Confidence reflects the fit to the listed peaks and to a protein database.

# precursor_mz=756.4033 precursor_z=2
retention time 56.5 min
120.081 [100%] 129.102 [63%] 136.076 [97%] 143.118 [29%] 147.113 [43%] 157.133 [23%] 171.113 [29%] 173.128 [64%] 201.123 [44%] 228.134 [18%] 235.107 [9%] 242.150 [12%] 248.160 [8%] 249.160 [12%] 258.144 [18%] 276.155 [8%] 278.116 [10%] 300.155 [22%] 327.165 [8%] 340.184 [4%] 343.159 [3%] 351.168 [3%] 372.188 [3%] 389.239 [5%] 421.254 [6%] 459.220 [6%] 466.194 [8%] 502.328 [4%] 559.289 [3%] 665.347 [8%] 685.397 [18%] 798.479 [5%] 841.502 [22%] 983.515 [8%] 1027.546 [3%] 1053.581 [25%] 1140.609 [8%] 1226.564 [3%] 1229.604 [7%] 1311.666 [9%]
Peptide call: SLGNSPDPIELIEK
Confidence: very strong
Modified residues: none
Chemical formula: C66H110N16O24
Theoretical neutral mass: 1510.7879 Da
Precursor error: +2.7 ppm
Bonds covered: 9 of 13
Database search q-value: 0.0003
Order not fixed by the main ion series: S1-L2, P6-D7, P8-E10
Interpreted peaks: 147.113 [y1], 276.155 [y2], 389.239 [y3], 502.328 [y4], 841.502 [y7], 421.254 [y7^2+], 1053.581 [y9], 1140.609 [y10], 1311.666 [y12], 201.123 [b2], 258.144 [b3], 372.188 [b4], 459.220 [b5], 129.102 [y1-18], 173.128 [a2], 340.184 [int PIE], 665.347 [int PDPIEL]

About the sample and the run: Protease used: trypsin. Run on Q Exactive HF.